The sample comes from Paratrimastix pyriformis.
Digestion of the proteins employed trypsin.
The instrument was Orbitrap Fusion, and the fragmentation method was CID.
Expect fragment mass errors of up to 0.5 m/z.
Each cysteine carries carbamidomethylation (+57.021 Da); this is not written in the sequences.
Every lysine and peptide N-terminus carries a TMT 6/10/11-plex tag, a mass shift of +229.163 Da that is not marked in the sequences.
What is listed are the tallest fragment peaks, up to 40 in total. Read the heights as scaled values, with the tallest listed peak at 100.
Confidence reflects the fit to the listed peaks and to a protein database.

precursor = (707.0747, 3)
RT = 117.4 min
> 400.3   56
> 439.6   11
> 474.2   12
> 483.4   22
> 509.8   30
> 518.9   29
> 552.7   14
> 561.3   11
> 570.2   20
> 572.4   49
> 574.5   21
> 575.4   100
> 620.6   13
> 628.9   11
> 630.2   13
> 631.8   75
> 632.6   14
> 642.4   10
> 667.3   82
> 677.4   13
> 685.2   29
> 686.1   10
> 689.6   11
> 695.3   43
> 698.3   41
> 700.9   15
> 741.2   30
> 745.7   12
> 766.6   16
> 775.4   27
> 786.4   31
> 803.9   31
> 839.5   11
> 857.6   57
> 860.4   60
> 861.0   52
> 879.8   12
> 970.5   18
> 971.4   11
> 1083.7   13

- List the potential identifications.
  ELGLVHSALLATDGLPAGR (99%)

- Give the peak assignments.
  [(575.4, "b9^2+"), (667.3, "b11^2+"), (631.8, "b10^2+"), (860.4, "b15^2+ or b6-18"), (857.6, "y9"), (400.3, "y4"), (786.4, "y8"), (803.9, "b14^2+"), (741.2, "b5"), (685.2, "y7"), (518.9, "b8^2+"), (775.4, "b13^2+"), (483.4, "b7^2+"), (570.2, "y6"), (970.5, "y10"), (766.6, "b13-18^2+"), (1083.7, "y11"), (439.6, "b6^2+"), (971.4, "y10 isotope"), (686.1, "y7 isotope"), (642.4, "b4")]

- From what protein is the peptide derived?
  Versican core protein (PAPYR_7344, A0ABQ8UJ07), residues 1267 to 1285 (shared; other genes: 1).

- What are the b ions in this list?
  b4, b5, b6, b7, b8, b9, b10, b11, b13 and b14.

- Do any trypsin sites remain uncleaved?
  Zero missed sites.

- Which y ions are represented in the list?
  y4, y6, y7, y8, y9, y10 and y11.